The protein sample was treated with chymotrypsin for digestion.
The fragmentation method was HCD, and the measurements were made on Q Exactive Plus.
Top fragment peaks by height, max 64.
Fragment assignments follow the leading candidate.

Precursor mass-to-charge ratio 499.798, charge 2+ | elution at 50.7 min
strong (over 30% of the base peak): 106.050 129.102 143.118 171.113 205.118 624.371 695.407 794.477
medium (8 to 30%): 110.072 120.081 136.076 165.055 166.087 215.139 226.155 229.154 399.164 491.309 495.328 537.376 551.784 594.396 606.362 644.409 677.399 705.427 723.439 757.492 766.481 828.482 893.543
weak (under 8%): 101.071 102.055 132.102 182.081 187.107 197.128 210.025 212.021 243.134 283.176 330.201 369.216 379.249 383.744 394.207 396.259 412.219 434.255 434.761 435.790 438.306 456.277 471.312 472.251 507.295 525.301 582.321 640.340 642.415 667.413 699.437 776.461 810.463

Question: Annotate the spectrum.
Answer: immonium E at 102.06, y1 at 106.05, a2 at 143.12, b2 at 171.11, y2-H2O at 187.11, y2 at 205.12, int PK at 226.16, int GPK at 283.18, int GPKL at 396.26, int EGPK at 412.22, int PKLV at 438.31, int PKLVV at 537.38, b6 at 582.32, y6 at 642.42, a7 at 667.41, b7-H2O at 677.40, b7 at 695.41, y7 at 699.44, a8 at 766.48, b8-H2O at 776.46, b8 at 794.48, y8-H2O at 810.46, y8 at 828.48, b9 at 893.54

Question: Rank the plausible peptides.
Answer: AVEGPKLVVS
Assignment confidence: 99%

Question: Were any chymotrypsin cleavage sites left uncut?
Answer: The count is 1, after L7.

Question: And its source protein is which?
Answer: Albumin (ALB, P02769, Bos taurus), residues 592 to 601.